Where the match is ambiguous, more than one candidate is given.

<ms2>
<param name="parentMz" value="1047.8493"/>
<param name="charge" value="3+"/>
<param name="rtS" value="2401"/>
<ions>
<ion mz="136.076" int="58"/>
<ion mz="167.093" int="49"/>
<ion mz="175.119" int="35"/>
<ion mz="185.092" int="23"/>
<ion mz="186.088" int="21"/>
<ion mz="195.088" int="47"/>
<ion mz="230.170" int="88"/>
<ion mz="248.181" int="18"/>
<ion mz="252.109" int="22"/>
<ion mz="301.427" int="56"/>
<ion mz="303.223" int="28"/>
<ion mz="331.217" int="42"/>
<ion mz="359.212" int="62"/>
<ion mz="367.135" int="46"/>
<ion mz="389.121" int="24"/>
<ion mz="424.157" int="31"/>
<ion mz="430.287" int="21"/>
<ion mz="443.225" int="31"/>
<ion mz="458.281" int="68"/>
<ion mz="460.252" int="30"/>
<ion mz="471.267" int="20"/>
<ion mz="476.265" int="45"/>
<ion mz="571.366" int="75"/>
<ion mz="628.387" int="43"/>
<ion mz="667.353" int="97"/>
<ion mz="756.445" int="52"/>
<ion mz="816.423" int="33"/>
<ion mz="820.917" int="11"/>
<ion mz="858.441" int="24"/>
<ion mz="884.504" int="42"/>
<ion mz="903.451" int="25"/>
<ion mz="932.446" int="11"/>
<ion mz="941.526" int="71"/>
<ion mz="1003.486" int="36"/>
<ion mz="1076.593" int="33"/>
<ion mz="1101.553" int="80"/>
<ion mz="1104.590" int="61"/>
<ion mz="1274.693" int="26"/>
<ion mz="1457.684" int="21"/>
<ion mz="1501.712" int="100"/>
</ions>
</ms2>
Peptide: (+229.16)-EVLGQQGYIGHGGDPSSEPTSPASTPSTR
Conf.: 99%
Elemental formula: C130[13C]4H210N37[15N]O49 | Theoretical neutral mass: 3140.5213 Da | Cleavages seen: 15 of 28 | Source protein: Tripartite motif-containing protein 46 (Trim46, Q7TNM2) | Residues: 59-87 | Observed mass: 3140.526 Da
Annotation: 175.119 -> y1 | 460.252 -> y4 | 816.423 -> y8 | 903.451 -> y9 | 1101.553 -> y11 | 1501.712 -> y15 | 359.212 -> b1 | 458.281 -> b2 | 571.366 -> b3 | 628.387 -> b4 | 756.445 -> b5 | 884.504 -> b6 | 941.526 -> b7 | 1104.590 -> b8 | 1274.693 -> b10 | 820.917 -> b14^2 | 443.225 -> y4-NH3 | 331.217 -> a1 | 430.287 -> a2 | 1076.593 -> a8 | 167.093 -> int. GH-CO | 185.092 -> int. PS | 186.088 -> int. GQ | 195.088 -> int. GH | 252.109 -> int. GHG | 367.135 -> int. HGGD | 136.076 -> Imm-Y | 230.170 -> whole tag

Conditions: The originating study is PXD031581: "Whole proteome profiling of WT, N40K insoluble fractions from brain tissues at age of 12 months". Sample source (organism): Mus musculus. Proteins were subjected to digestion with trypsin. Tandem mass spectra were obtained on Q Exactive HF by means of HCD fragmentation.